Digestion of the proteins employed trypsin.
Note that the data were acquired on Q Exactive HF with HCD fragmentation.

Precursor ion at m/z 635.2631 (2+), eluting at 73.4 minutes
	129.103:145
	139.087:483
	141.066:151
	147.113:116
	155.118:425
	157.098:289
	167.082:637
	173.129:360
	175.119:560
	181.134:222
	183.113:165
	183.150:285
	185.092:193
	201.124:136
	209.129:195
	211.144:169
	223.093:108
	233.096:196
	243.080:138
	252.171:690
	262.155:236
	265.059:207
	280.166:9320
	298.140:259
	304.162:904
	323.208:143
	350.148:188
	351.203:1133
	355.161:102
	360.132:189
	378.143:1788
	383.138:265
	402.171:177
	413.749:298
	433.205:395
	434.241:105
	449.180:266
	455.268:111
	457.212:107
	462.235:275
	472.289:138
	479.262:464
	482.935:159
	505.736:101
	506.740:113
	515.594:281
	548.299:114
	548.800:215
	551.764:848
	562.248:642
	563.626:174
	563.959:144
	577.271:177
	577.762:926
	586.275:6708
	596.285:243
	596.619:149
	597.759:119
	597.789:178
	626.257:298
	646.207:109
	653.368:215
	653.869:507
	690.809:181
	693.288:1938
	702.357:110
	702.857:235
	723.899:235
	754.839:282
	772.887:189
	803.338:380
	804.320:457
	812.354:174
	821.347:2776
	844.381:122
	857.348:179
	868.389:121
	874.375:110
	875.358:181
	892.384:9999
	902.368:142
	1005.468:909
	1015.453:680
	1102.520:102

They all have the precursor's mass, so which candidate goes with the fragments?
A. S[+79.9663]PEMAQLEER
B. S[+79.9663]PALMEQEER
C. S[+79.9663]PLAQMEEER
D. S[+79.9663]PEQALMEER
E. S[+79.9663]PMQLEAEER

Choice C (S[+79.9663]PLAQMEEER). Matching b and y ions: 7 for A, 9 for B, 13 for C, 7 for D and 7 for E.

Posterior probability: 99%
Matched peaks:
ion	m/z
y1 +R	175.119
y2 +E	304.162
y3 +E	433.205
y4 +E	562.248
y5 +M	693.288
y6 +Q	821.347
y7 +A	892.384
y8 +L	1005.468
y9 +P	1102.520
y9²⁺	551.764
b2 +S[+79.9663]P	265.059
b3 +L	378.143
b4 +A	449.180
y6-H2O	803.338
y6-NH3	804.320
y6-H2O²⁺	402.171
y7-H2O	874.375
y7-NH3	875.358
b2-H3PO4	167.082
b3-H3PO4	280.166
b3-H2O	360.132
b4-H3PO4	351.203
b5-H3PO4	479.262
b8-H3PO4	868.389
a3	350.148
precursor-H3PO4²⁺	586.275
precursor-H2O²⁺	626.257
internal PL-CO	183.150
internal PL	211.144